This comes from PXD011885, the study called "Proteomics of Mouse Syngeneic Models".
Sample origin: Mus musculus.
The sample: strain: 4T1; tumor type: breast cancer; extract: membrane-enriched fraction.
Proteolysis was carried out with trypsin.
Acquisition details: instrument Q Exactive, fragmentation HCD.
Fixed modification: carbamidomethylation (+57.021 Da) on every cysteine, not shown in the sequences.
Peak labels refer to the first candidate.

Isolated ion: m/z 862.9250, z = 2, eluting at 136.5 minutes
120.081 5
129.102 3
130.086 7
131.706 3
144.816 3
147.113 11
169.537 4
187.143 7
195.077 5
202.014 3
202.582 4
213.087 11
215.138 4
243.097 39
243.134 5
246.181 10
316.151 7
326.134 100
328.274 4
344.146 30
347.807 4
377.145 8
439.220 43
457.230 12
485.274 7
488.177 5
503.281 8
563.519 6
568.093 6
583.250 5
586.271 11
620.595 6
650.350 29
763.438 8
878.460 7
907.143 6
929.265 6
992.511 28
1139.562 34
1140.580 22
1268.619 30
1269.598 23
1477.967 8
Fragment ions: {"147.113": "y1", "246.181": "y2", "503.281": "y4", "650.350": "y5", "763.438": "y6", "878.460": "y7", "992.511": "y8", "1139.562": "y9", "1268.619": "y10", "243.097": "b2", "344.146": "b3", "457.230": "b4", "586.271": "b5", "129.102": "y1-H2O", "130.086": "y1-NH3", "485.274": "y4-H2O", "326.134": "b3-H2O", "439.220": "b4-H2O", "316.151": "a3", "187.143": "int(TL-CO)", "215.138": "int(TL)", "243.134": "int(LE)", "377.145": "int(FND)", "120.081": "Imm-F"}
Top hit: (+42.01)-AETLEFNDIFQEVK
Confidence: confident
Runners-up: none found
Formula: C78H117N17O27
Mass error: +2.9 ppm
Backbone bonds with an ion: 11 of 13
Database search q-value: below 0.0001
Measured neutral mass: 1723.835 Da
Order not fixed by the main ion series: A1-E2, Q11-E12